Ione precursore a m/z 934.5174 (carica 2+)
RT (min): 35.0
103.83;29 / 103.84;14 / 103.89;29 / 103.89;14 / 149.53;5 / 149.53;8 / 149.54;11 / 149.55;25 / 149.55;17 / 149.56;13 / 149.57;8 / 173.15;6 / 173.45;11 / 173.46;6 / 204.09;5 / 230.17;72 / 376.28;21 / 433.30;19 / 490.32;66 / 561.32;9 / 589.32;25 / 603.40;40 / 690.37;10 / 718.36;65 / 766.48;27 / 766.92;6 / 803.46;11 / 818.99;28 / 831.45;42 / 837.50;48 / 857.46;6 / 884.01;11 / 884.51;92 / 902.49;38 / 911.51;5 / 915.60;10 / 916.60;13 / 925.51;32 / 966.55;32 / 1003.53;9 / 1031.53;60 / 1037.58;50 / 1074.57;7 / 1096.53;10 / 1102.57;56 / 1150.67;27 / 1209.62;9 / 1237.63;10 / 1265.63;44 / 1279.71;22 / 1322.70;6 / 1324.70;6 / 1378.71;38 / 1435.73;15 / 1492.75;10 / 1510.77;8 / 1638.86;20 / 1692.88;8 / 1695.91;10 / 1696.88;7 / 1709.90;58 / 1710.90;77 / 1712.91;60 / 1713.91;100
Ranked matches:
  [TMT6plex]-MK[Succinyl]EIAEAYLGGK[TMT6plex] - fairly high, 90%
Mods: a TMT 6/10/11-plex tag on the N-terminus, succinylation on K2 and a TMT 6/10/11-plex tag on K12; Molecular formula: C78[13C]8H140N16[15N]2O25S; Precursor error: +1.9 ppm; Explained intensity: 53%; Bond coverage: 10 of 11; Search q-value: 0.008; Source protein: Heat shock-related 70 kDa protein 2 (HSPA2, P54652); Protein's organism: Homo sapiens
Fragment ions: {"376.28": "y1", "433.30": "y2", "490.32": "y3", "603.40": "y4", "837.50": "y6", "966.55": "y7", "1037.58": "y8", "1150.67": "y9", "1279.71": "y10", "589.32": "b2", "718.36": "b3", "831.45": "b4", "902.49": "b5", "1031.53": "b6", "1102.57": "b7", "1265.63": "b8", "1378.71": "b9", "1435.73": "b10", "1492.75": "b11", "561.32": "a2", "690.37": "a3", "803.46": "a4", "1003.53": "a6", "1074.57": "a7", "1237.63": "a8", "925.51": "prec-H2O++", "230.17": "cleaved tag"}

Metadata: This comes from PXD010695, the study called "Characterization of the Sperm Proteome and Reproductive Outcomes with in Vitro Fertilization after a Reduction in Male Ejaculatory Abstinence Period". The biological source of the sample is Homo sapiens. Conditions of this sample: material: sperm from semen; clinical group: normal. Cleavage enzyme: trypsin. Which instrument and fragmentation? Orbitrap Fusion and HCD.